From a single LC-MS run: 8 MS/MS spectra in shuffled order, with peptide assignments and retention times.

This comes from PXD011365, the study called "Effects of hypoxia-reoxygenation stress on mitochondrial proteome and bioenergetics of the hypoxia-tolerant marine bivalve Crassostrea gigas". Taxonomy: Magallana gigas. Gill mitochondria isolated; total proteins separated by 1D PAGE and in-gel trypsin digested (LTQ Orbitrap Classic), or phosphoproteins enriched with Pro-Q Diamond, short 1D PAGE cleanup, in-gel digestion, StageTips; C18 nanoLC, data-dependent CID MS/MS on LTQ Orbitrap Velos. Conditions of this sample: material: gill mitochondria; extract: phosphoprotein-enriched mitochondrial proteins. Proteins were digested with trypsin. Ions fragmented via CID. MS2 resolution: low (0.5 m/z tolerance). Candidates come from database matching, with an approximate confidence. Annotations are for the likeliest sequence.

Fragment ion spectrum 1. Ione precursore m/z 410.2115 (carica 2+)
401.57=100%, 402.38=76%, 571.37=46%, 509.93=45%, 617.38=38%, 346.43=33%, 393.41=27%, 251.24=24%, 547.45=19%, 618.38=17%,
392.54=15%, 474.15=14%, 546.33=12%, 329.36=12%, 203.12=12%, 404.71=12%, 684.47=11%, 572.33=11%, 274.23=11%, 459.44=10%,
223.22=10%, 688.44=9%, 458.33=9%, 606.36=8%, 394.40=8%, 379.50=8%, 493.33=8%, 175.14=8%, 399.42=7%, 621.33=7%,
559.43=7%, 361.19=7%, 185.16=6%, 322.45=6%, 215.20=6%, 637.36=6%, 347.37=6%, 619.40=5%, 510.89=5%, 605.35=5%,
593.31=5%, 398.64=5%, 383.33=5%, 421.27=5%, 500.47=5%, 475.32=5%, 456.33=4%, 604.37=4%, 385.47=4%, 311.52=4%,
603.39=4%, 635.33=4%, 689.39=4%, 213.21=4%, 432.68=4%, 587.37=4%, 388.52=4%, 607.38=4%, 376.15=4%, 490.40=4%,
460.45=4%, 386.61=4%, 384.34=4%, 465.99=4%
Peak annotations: 401.57 -> p-H2O^2+ | 617.38 -> y6 | 618.38 -> y6 isotope | 474.15 -> b5 | 546.33 -> y5 | 203.12 -> b2 | 274.23 -> b3 | 459.44 -> y4 | 688.44 -> y7 | 361.19 -> b4 | 185.16 -> b2-H2O | 475.32 -> b5 isotope | 456.33 -> b5-H2O | 689.39 -> y7 isotope | 460.45 -> y4 isotope
Putative peptide: MAASLGNR, confident, 99%
Recorded at 21.0 min

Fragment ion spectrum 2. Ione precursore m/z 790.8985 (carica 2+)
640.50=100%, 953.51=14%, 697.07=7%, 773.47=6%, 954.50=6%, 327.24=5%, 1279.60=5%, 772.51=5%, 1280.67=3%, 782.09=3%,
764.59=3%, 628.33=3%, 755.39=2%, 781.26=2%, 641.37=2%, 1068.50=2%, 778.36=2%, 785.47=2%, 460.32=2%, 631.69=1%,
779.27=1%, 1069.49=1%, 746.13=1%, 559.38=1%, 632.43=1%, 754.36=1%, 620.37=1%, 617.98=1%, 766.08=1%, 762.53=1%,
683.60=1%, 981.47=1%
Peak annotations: 640.50 -> y12^2+ | 953.51 -> y9 | 697.07 -> y13^2+ | 954.50 -> y9 isotope | 1279.60 -> y12 | 1280.67 -> y12 isotope | 782.09 -> p-H2O^2+ | 628.33 -> b6 | 778.36 -> b8-H2O | 460.32 -> y4 | 559.38 -> y5
Putative peptide: STIPNDPAPEVVEGR, confident, 99%
Recorded at 66.4 min

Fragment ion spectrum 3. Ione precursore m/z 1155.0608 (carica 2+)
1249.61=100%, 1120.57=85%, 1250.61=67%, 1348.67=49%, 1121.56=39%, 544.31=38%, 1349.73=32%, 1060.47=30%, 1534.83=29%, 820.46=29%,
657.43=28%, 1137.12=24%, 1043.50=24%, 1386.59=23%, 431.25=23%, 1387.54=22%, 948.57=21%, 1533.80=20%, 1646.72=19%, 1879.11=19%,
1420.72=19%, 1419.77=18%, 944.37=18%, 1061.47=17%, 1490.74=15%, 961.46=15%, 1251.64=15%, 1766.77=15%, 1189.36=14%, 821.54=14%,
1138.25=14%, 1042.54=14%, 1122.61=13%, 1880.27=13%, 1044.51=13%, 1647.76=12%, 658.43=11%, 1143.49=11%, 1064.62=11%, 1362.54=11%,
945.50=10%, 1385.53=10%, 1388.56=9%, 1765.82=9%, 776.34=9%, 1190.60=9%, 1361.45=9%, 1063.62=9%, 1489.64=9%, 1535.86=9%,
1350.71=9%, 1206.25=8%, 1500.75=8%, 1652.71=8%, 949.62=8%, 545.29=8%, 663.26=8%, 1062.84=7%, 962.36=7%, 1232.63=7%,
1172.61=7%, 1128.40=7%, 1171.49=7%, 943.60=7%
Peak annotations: 1249.61 -> y10 | 1120.57 -> y9 | 1250.61 -> y10 isotope | 1348.67 -> y11 | 1121.56 -> y9 isotope | 544.31 -> y4 | 1349.73 -> y11 isotope | 1060.47 -> b10 | 820.46 -> y6 | 657.43 -> y5 | 1043.50 -> b10-NH3 | 431.25 -> y3 | 948.57 -> y7 | 1533.80 -> y13 | 1646.72 -> y14 | 1420.72 -> y12 isotope | 1419.77 -> y12 | 944.37 -> b9-NH3 | 1061.47 -> b10 isotope | 961.46 -> b9 | 821.54 -> y6 isotope | 1042.54 -> b10-H2O | 1044.51 -> b10-NH3 isotope | 1647.76 -> y14 isotope | 658.43 -> y5 isotope | 945.50 -> b9-NH3 isotope | 1765.82 -> b16 | 776.34 -> b7 | 1361.45 -> b13 | 1063.62 -> y8 | 1489.64 -> b14 | 1652.71 -> b15 | 949.62 -> y7 isotope | 545.29 -> y4 isotope | 663.26 -> b6 | 962.36 -> b9 isotope | 1232.63 -> y10-NH3 | 1172.61 -> b11-NH3 | 1171.49 -> b11-H2O | 943.60 -> b9-H2O
Putative peptide: GFVDEDLNAVEGDQYLLQQR, confident, 99%
Recorded at 132.1 min

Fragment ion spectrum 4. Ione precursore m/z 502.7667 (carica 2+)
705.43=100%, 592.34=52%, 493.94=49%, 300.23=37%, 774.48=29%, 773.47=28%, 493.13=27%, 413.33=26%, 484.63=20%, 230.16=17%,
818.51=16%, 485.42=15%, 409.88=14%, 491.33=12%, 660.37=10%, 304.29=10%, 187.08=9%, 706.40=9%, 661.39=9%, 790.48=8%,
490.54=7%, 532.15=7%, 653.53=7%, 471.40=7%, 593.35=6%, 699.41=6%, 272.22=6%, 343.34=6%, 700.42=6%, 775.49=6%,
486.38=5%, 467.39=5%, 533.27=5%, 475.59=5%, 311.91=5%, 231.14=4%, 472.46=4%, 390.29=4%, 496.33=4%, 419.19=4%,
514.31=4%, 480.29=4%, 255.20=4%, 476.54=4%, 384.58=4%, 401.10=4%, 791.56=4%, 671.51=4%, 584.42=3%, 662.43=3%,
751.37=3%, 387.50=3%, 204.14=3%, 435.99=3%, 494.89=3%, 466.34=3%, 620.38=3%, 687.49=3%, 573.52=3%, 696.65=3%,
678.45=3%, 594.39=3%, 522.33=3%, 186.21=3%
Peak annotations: 705.43 -> y7 | 592.34 -> y6 | 493.94 -> p-H2O^2+ | 300.23 -> b3 | 773.47 -> a8 | 413.33 -> b4 | 818.51 -> y8 | 409.88 -> y8^2+ | 491.33 -> y5 | 187.08 -> b2 | 706.40 -> y7 isotope | 593.35 -> y6 isotope | 272.22 -> a3 | 390.29 -> y4 | 496.33 -> b5-H2O | 514.31 -> b5 | 204.14 -> y2 | 687.49 -> y7-H2O | 186.21 -> y2-H2O
Putative peptide: DAIITTADGK, confident, 99%
Recorded at 41.5 min

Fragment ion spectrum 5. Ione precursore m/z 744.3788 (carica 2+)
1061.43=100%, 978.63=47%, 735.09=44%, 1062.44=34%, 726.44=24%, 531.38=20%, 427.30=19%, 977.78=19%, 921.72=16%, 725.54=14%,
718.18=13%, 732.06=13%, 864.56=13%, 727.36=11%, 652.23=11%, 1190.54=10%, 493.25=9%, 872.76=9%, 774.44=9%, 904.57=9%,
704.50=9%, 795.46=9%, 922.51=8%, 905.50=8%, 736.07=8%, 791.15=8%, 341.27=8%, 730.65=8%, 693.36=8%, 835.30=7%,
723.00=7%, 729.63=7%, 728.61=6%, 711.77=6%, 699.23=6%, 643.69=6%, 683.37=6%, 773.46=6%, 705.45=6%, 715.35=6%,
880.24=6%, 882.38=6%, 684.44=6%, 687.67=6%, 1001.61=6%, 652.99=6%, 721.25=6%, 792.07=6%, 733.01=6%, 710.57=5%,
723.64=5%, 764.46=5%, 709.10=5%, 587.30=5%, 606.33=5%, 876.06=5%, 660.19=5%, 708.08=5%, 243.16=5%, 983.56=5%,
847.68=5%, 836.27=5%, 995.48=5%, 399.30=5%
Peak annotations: 1061.43 -> y9 | 735.09 -> p-H2O^2+ | 1062.44 -> y9 isotope | 531.38 -> y9^2+ | 427.30 -> b4 | 864.56 -> b9-H2O | 652.23 -> y11^2+ | 1190.54 -> y10 | 493.25 -> y3 | 795.46 -> b8 | 693.36 -> y5 | 882.38 -> b9 | 764.46 -> y6 | 606.33 -> y4 | 995.48 -> b10 | 399.30 -> a4
Putative peptide: IALEPEAASIWC[+57.0215]K, confident, 99%
Recorded at 103.8 min

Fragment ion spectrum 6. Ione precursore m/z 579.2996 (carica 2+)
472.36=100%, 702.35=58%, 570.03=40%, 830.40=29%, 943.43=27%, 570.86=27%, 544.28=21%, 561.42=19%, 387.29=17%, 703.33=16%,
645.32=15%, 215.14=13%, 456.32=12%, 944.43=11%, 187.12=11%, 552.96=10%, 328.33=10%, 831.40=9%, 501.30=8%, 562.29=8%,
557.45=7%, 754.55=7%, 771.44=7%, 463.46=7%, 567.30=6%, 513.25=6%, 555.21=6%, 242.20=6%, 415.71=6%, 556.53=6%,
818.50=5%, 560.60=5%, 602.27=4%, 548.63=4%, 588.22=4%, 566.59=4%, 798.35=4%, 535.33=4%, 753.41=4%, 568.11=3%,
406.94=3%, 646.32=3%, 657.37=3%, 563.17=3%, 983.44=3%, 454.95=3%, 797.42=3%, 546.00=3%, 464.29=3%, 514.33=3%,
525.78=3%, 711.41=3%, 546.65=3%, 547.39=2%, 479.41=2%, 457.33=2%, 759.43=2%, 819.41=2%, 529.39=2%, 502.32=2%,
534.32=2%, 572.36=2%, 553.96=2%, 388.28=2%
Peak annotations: 472.36 -> y9^2+ | 702.35 -> y7 | 570.03 -> p-H2O^2+ | 830.40 -> y8 | 943.43 -> y9 | 387.29 -> y3 | 703.33 -> y7 isotope | 645.32 -> y6 | 215.14 -> b2 | 456.32 -> b4 | 944.43 -> y9 isotope | 187.12 -> a2 | 328.33 -> b3 | 831.40 -> y8 isotope | 501.30 -> y4 | 771.44 -> b8 | 513.25 -> b5 | 415.71 -> y8^2+ | 588.22 -> y5 | 753.41 -> b8-H2O | 646.32 -> y6 isotope | 657.37 -> b7 | 983.44 -> b10 | 457.33 -> b4 isotope | 502.32 -> y4 isotope | 388.28 -> y3 isotope
Putative peptide: TILQGGSNPDR, confident, 99%
Recorded at 32.0 min

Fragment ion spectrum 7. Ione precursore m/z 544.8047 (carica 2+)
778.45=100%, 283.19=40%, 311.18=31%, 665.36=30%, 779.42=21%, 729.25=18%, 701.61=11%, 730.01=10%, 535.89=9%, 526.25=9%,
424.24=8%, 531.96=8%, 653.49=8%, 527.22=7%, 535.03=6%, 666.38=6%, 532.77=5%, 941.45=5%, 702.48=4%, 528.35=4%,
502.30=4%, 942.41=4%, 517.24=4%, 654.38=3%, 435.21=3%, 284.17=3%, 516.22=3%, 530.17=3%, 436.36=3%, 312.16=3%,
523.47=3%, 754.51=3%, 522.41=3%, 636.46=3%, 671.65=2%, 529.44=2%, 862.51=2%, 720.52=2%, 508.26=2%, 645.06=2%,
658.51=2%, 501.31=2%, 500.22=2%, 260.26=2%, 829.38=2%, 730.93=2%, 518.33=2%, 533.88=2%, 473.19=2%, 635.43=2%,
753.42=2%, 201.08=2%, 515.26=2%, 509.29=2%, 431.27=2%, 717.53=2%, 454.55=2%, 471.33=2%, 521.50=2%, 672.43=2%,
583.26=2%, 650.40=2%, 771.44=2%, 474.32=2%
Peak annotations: 778.45 -> y6 | 283.19 -> a2 | 311.18 -> b2 | 665.36 -> y5 | 779.42 -> y6 isotope | 535.89 -> p-H2O^2+ | 424.24 -> b3 | 666.38 -> y5 isotope | 941.45 -> y7 | 502.30 -> y4 | 260.26 -> y2 | 829.38 -> b6
Putative peptide: FYLYELLK, confident, 99%
Recorded at 132.8 min

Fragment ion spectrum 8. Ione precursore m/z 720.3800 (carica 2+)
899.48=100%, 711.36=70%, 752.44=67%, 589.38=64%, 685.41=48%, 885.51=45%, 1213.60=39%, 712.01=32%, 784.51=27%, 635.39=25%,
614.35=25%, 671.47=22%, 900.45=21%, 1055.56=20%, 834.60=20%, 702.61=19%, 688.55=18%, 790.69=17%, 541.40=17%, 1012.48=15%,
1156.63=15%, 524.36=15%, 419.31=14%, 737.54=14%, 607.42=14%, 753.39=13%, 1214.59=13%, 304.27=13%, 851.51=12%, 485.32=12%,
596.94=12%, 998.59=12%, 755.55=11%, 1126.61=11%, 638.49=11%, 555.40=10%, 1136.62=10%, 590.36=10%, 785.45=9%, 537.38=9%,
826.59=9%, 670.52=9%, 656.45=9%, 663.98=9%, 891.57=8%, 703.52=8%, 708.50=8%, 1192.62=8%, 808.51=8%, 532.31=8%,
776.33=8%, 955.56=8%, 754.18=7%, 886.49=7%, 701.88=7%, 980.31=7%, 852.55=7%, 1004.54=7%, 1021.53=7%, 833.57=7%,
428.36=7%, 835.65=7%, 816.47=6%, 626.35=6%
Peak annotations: 899.48 -> y7 | 711.36 -> p-H2O^2+ | 752.44 -> y6 | 589.38 -> y5 | 1213.60 -> y10 | 671.47 -> b6-NH3 | 900.45 -> y7 isotope | 834.60 -> b7-NH3 | 688.55 -> b6 | 541.40 -> b5 | 1012.48 -> y8 | 524.36 -> b5-NH3 | 419.31 -> y3 | 607.42 -> y10^2+ | 753.39 -> y6 isotope | 1214.59 -> y10 isotope | 304.27 -> y2 | 851.51 -> b7 | 1126.61 -> y9 | 1136.62 -> b10 | 590.36 -> y5 isotope | 670.52 -> b6-H2O | 663.98 -> y11^2+ | 891.57 -> b8-NH3 | 532.31 -> y4 | 852.55 -> b7 isotope | 1004.54 -> b9-NH3 | 1021.53 -> b9 | 833.57 -> b7-H2O | 428.36 -> b4 | 835.65 -> b7-NH3 isotope
Putative peptide: LLSNLFYGLDER, confident, 99%
Recorded at 128.2 min